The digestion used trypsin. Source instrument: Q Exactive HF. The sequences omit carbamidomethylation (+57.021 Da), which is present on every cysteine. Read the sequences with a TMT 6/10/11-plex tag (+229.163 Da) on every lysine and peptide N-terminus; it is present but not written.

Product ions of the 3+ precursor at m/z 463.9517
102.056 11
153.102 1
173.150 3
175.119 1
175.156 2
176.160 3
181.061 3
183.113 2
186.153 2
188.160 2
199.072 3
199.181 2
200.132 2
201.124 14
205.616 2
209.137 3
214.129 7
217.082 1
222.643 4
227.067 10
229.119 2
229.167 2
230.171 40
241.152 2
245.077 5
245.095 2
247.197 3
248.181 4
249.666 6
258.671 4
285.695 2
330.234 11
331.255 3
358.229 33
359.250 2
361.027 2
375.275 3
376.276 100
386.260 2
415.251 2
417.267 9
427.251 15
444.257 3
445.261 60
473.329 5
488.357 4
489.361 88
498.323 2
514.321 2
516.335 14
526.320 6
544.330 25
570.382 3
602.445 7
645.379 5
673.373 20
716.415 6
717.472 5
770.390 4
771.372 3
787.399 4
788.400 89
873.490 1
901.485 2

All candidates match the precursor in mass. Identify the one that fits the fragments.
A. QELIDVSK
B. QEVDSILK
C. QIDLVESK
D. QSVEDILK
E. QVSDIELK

D, sequence QSVEDILK. Matches (b and y ions) = 2 for A, 6 for B, 2 for C, 10 for D and 5 for E.

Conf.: 99%
Peaks accounted for: y1 (376.276) | b5 (788.400) | y2 (489.361) | b2 (445.261) | cleaved tag (230.171) | b1 (358.229) | b3 (544.330) | b4 (673.373) | b2-18 (427.251) | a3 (516.335) | internal-VE-28 (201.124) | a1 (330.234) | imm. E (102.056) | internal-ED-18 (227.067) | a2 (417.267) | y3 (602.445) | b3-18 (526.320) | y4 (717.472) | a4 (645.379) | internal-ED (245.077) | b5-18 (770.390) | b5-17 (771.372) | internal-VE (229.119) | y5-17(2+) (415.251) | y1-17 (359.250) | b6 (901.485) | a6 (873.490) | internal-ED-28 (217.082)